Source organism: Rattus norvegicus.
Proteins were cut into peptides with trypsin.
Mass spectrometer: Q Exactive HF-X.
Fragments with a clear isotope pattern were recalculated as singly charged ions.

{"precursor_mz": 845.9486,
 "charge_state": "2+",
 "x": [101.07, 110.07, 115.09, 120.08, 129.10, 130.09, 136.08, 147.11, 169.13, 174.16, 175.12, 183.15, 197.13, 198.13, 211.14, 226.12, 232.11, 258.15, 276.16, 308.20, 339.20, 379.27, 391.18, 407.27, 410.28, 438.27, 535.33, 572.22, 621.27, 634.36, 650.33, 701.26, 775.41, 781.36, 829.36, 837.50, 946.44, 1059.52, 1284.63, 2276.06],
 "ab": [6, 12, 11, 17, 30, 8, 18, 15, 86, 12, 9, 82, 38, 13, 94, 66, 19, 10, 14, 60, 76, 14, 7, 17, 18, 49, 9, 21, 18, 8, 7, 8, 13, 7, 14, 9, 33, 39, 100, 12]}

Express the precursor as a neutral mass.
Taking the proton mass 1.00728 off the m/z and then multiplying by 2 gives 1689.883 Da.

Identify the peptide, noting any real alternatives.
1) PLPVPQLVPETEDEK | 99%

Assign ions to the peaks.
101.07 immonium Q, 129.10 y1-H2O, 130.09 y1-NH3, 147.11 y1, 169.13 int(PV-CO), 183.15 a2, 197.13 int(PV), 198.13 int(PQ-CO), 211.14 b2, 226.12 int(PQ), 258.15 y2-H2O, 276.16 y2, 308.20 b3, 339.20 int(PQL), 379.27 a4, 391.18 y3, 407.27 b4, 438.27 int(VPQL), 535.33 int(PVPQL), 572.22 int(PETED), 621.27 y5, 701.26 int(PETEDE), 829.36 y7-H2O, 946.44 y8, 1059.52 y9, 1284.63 y11

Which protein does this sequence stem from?
Cytosolic acyl coenzyme A thioester hydrolase (Acot7, Q64559), residues 342 to 356.

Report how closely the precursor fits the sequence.
m/z calculated: 845.9485. Resulting error: +0.1 ppm.

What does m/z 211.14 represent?
At m/z 211.14 the ion is b2, which denotes the first 2 residues (PL), charge 1+.

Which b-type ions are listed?
b2, b3 and b4.